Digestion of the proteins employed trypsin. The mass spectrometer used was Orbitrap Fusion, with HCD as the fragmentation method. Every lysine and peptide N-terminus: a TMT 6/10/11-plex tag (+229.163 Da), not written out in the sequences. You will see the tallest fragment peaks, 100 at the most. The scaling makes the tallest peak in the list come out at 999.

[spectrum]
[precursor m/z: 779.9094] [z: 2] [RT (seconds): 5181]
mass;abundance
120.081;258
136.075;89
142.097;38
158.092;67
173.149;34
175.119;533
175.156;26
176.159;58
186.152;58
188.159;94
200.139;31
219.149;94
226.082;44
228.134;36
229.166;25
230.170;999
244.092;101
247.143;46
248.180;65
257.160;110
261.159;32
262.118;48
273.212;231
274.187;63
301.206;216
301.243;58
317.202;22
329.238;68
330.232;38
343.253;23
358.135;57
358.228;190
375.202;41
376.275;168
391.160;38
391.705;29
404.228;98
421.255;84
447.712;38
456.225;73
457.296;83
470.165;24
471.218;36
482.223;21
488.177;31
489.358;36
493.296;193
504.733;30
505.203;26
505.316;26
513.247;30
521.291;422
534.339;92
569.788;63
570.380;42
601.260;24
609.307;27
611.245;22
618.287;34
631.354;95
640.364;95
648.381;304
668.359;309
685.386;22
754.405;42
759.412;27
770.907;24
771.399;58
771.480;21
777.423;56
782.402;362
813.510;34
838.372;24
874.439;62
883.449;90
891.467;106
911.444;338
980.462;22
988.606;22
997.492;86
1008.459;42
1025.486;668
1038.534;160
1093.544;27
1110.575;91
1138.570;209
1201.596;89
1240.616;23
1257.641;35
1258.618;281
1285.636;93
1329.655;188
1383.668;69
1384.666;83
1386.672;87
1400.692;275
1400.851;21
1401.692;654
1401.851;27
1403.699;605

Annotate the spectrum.
175.119: y1, 274.187: y2, 421.255: y3, 534.339: y4, 648.381: y5, 777.423: y6, 891.467: y7, 1038.534: y8, 1201.596: y9, 1258.618: y10, 301.206: b1, 358.228: b2, 521.291: b3, 668.359: b4, 782.402: b5, 911.444: b6, 1025.486: b7, 1138.570: b8, 1285.636: b9, 158.092: y1-NH3, 257.160: y2-NH3, 404.228: y3-NH3, 631.354: y5-NH3, 759.412: y6-H2O, 874.439: y7-NH3, 1240.616: y10-H2O, 1008.459: b7-NH3, 273.212: a1, 330.232: a2, 493.296: a3, 640.364: a4, 754.405: a5, 883.449: a6, 997.492: a7, 1110.575: a8, 1257.641: a9, 770.907: parent-H2O++, 771.399: parent-NH3++, 200.139: int NL-CO, 219.149: int FV-CO, 226.082: int NE-H2O, 228.134: int NL, 244.092: int NE, 247.143: int FV, 261.159: int LF, 262.118: int FN, 358.135: int NEN, 375.202: int NLF, 391.160: int FNE, 471.218: int NENL, 505.203: int FNEN, 120.081: imm(F), 136.075: imm(Y), 230.170: tag ion

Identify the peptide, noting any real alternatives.
* AGYFNENLFVR	0.90

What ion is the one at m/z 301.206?
m/z 301.206 is identified as b1, representing the first residue (A), charge 1+.